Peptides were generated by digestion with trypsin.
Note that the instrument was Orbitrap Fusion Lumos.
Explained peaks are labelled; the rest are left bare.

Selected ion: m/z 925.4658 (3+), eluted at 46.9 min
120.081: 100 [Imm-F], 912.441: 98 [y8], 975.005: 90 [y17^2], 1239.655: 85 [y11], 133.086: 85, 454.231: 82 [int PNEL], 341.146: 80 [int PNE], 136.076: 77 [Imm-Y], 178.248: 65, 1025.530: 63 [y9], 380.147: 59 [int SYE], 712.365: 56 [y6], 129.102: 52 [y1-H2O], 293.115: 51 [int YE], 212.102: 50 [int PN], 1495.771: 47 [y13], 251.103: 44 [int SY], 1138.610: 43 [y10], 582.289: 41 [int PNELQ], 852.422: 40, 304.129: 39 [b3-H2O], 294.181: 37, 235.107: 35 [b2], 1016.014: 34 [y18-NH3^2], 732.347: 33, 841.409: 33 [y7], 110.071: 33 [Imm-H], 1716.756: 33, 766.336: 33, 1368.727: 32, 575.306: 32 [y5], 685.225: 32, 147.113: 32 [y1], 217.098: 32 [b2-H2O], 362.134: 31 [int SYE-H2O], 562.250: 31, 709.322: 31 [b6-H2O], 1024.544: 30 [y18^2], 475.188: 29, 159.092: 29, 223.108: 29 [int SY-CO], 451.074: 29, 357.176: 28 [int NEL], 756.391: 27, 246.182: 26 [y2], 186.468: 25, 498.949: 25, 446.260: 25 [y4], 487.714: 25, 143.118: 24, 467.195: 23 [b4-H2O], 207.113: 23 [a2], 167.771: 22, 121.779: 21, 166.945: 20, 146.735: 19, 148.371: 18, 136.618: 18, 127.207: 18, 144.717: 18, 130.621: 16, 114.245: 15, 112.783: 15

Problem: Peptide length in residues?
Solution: 24 residues.

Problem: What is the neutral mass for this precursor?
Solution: 2773.376 Da. Working: subtract the proton mass 1.00728 from the m/z, then multiply by 3.

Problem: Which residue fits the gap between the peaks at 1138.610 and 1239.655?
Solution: The gap amounts to 101.045; the matching residue is threonine (T) at residue mass 101.048.

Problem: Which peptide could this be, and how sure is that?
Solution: FSSYELVPNELQQTLIAEHEAEVK
Certainty: 99%
Other possibilities: none in contention

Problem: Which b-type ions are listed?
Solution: b2.

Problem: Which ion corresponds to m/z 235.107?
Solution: Identity of m/z 235.107: b2 - the first 2 residues (FS), charge 1+.

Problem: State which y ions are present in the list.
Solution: y1, y2, y4, y5, y6, y7, y8, y9, y10, y11, y13, y17 and y18.